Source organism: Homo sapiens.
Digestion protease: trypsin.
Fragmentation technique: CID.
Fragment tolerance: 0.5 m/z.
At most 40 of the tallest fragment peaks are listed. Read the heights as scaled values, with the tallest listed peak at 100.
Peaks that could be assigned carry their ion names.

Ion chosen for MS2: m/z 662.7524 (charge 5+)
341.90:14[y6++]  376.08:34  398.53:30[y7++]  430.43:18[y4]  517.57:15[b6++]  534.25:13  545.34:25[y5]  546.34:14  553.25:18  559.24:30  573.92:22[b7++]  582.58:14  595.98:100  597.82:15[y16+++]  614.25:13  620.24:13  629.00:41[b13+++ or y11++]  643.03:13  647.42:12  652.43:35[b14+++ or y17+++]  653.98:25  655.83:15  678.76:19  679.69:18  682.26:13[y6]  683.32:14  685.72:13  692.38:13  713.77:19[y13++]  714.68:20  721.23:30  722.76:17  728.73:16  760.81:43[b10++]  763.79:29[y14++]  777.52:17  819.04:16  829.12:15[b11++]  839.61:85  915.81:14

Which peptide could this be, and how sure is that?
[+229.1629]-EREEFLIPIYHQVAVQFADLHDTPGR - fairly confident, 95%